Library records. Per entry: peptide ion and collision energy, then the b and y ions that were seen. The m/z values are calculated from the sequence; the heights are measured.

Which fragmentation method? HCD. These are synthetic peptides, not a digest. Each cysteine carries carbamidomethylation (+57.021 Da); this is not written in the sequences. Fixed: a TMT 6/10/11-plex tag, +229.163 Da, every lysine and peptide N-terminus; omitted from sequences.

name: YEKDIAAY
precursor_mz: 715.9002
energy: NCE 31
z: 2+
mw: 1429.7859
x: [182.081, 253.118, 393.234, 497.784, 522.276, 554.326, 589.845, 625.363, 909.524, 994.561, 1038.567, 1107.645, 1178.682]
intensity: [2, 1, 4, 100, 5, 33, 62, 48, 3, 3, 4, 1, 1]
annotation: ["y1", "y2", "b1", "b4(2+)", "b2", "b5(2+)", "b6(2+)", "b7(2+)", "y6", "b4", "y7", "b5", "b6"]

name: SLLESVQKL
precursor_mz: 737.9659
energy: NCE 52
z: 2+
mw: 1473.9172
x: [317.202, 430.286, 489.360, 543.370, 617.418, 672.413, 716.487, 759.445, 803.519, 858.513, 932.561]
intensity: [100, 66, 9, 34, 5, 39, 1, 19, 3, 2, 1]
annotation: ["b1", "b2", "y2", "b3", "y3", "b4", "y4", "b5", "y5", "b6", "y6"]

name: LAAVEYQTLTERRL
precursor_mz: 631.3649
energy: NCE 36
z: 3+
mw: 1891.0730
x: [132.102, 222.656, 288.203, 337.701, 343.254, 394.243, 414.291, 444.304, 444.767, 485.328, 508.796, 584.397, 590.328, 654.849, 674.394, 704.383, 713.440, 739.902, 775.420, 787.478, 802.946, 876.503, 888.526, 1004.561, 1105.609, 1179.648, 1308.691, 1448.783]
intensity: [1, 52, 7, 5, 16, 4, 15, 8, 5, 47, 2, 52, 32, 2, 5, 3, 100, 7, 25, 3, 8, 18, 3, 6, 3, 2, 1, 2]
annotation: ["y1", "y3(2+)", "y2", "y5(2+)", "b1", "y6(2+)", "b2", "y3", "y7(2+)", "b3", "y8(2+)", "b4", "y9(2+)", "y10(2+)", "y5", "y11(2+)", "b5", "y12(2+)", "y13(2+)", "y6", "b12(2+)", "b6", "y7", "b7", "b8", "y9", "y10", "b11"]

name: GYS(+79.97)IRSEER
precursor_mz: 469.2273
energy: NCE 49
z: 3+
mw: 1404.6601
x: [175.119, 287.192, 304.162, 338.672, 433.204, 443.723, 450.255, 520.236]
intensity: [100, 55, 74, 3, 10, 1, 24, 36]
annotation: ["y1", "b1", "y2", "y5(2+)", "y3", "b5(2+)", "b2", "y4"]

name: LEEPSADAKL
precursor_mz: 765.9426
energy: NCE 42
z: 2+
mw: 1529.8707
x: [343.254, 472.297, 489.360, 560.397, 601.339, 675.424, 698.392, 700.395, 746.461, 785.424, 833.493, 856.461, 930.546, 971.488, 1042.525, 1059.588, 1188.631]
intensity: [64, 100, 27, 76, 71, 15, 6, 4, 9, 11, 7, 5, 41, 39, 7, 12, 8]
annotation: ["b1", "b2", "y2", "y3", "b3", "y4", "b4", "b9(2+)", "y5", "b5", "y6", "b6", "y7", "b7", "b8", "y8", "y9"]

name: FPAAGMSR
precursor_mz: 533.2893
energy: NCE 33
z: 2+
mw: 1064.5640
x: [175.119, 262.151, 345.174, 377.239, 450.213, 474.291, 521.250, 545.328, 592.287, 616.366, 673.387, 689.340, 804.428, 891.460]
intensity: [27, 3, 4, 79, 3, 3, 4, 10, 5, 10, 26, 100, 17, 11]
annotation: ["y1", "y2", "y7(2+)", "b1", "y4", "b2", "y5", "b3", "y6", "b4", "b5", "y7", "b6", "b7"]

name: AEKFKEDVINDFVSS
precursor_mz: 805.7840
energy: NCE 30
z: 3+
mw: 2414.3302
x: [106.050, 193.082, 292.150, 646.421, 710.942, 768.455, 817.990, 874.532, 931.553, 989.067, 1062.601, 1112.135]
intensity: [7, 64, 7, 7, 14, 64, 21, 29, 14, 100, 79, 36]
annotation: ["y1", "y2", "y3", "b5(2+)", "b6(2+)", "b7(2+)", "b8(2+)", "b9(2+)", "b10(2+)", "b11(2+)", "b12(2+)", "b13(2+)"]

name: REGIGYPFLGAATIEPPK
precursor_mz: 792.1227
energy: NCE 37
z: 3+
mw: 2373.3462
x: [237.168, 285.694, 371.724, 376.276, 386.271, 453.256, 473.328, 501.782, 515.314, 570.381, 575.316, 631.858, 660.369, 685.419, 695.888, 699.424, 731.406, 742.441, 781.930, 812.508, 838.472, 902.993, 905.504, 913.556, 984.593, 1112.651, 1149.625, 1262.709, 1319.731, 1390.768, 1461.805, 1562.853, 1804.979]
intensity: [9, 23, 3, 62, 3, 11, 58, 21, 2, 100, 31, 18, 46, 2, 38, 15, 30, 5, 16, 5, 3, 4, 15, 7, 3, 3, 9, 3, 4, 4, 3, 3, 2]
annotation: ["y2(2+)", "y3(2+)", "b5(2+)", "y1", "b1", "b6(2+)", "y2", "b7(2+)", "b2", "y3", "b8(2+)", "b9(2+)", "b10(2+)", "b4", "b11(2+)", "y4", "b12(2+)", "b5", "b13(2+)", "y5", "b14(2+)", "b15(2+)", "b6", "y6", "y7", "y9", "b8", "b9", "b10", "b11", "b12", "b13", "b15"]

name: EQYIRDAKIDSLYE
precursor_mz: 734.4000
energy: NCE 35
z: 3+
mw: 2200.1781
x: [148.060, 311.124, 359.213, 460.264, 487.271, 517.777, 650.335, 763.419, 845.980, 889.496, 921.994, 946.038]
intensity: [40, 100, 50, 30, 30, 90, 40, 10, 30, 20, 20, 10]
annotation: ["y1", "y2", "b1", "b5(2+)", "b2", "b6(2+)", "b3", "b4", "b10(2+)", "b11(2+)", "y13(2+)", "b12(2+)"]

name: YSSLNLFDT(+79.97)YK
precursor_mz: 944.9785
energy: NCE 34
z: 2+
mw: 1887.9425
x: [376.276, 393.234, 480.266, 539.339, 567.298, 680.382, 794.425, 907.509, 982.448, 1054.577, 1169.604]
intensity: [100, 44, 26, 76, 40, 36, 65, 56, 8, 23, 44]
annotation: ["y1", "b1", "b2", "y2", "b3", "b4", "b5", "b6", "y5", "b7", "b8"]

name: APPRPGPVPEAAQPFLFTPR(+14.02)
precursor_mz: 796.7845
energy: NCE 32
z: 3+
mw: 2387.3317
x: [189.135, 286.187, 301.207, 326.211, 387.235, 398.260, 403.248, 446.258, 501.308, 534.303, 581.324, 614.356, 647.388, 649.875, 651.414, 685.393, 749.422, 792.433, 794.456, 871.483, 891.509, 928.025, 1001.609, 1019.567, 1044.573, 1052.083, 1161.641, 1387.737, 1497.838]
intensity: [16, 12, 86, 18, 4, 5, 4, 12, 21, 13, 3, 31, 9, 16, 5, 28, 100, 9, 8, 20, 49, 11, 8, 5, 24, 8, 8, 13, 5]
annotation: ["y1", "y2", "b1", "b4(2+)", "y3", "b2", "b6(2+)", "y7(2+)", "b8(2+)", "y4", "y10(2+)", "b10(2+)", "y5", "b11(2+)", "b4", "b12(2+)", "b13(2+)", "y14(2+)", "y6", "b15(2+)", "y7", "b16(2+)", "b8", "y8", "y19(2+)", "b18(2+)", "y10", "y12", "b13"]

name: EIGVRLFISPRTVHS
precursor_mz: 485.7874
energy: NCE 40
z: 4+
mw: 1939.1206
x: [106.050, 243.109, 348.693, 359.213, 392.748, 449.290, 472.297, 499.975, 522.824, 527.979, 529.318, 533.658, 566.680, 579.366, 612.367, 622.882, 628.387, 671.408, 696.379, 734.923, 783.411, 791.465, 849.517, 896.495]
intensity: [19, 21, 4, 26, 39, 28, 13, 100, 56, 16, 44, 80, 42, 28, 6, 34, 11, 8, 11, 9, 8, 6, 4, 4]
annotation: ["y1", "y2", "y6(2+)", "b1", "b5(2+)", "b6(2+)", "b2", "b11(3+)", "b7(2+)", "y14(3+)", "b3", "b12(3+)", "b13(3+)", "b8(2+)", "b14(3+)", "b9(2+)", "b4", "b10(2+)", "y6", "y13(2+)", "y7", "y14(2+)", "b13(2+)", "y8"]